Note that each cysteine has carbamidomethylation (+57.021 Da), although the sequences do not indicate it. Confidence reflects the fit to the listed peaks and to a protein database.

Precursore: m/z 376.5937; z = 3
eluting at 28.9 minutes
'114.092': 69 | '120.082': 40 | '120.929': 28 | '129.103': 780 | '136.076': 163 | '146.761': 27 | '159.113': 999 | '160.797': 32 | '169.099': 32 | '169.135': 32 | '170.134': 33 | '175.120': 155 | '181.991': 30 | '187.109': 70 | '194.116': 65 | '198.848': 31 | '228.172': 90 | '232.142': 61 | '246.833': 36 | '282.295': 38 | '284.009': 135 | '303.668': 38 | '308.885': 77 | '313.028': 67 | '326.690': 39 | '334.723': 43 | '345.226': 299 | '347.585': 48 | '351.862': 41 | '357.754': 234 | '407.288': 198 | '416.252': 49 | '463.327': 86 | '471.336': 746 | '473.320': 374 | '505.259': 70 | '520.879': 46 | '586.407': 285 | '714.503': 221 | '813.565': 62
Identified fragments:
ion	m/z
a2+	159.113
y8++	471.336
y4+	473.320
y3+	345.226
y5+	586.407
y6++	357.754
y6+	714.503
y7++	407.288
y1+	175.120
internal VK	228.172
b2+	187.109
y7+	813.565
y2+	232.142
y9+++	347.585
b2-H2O+	169.099
Peptide call: SVKVKIKLGR
Chance of being right: 99%
Modified residues: none; Chemical formula: C51H98N16O12; Precursor mass error: +3.8 ppm; Intensity explained: 65%; Bonds covered: 9 of 9; Protein's organism: Homo sapiens; Neutral mass: 1126.759 Da

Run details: Species: Homo sapiens. Proteolysis was carried out with trypsin. Fragmented by HCD.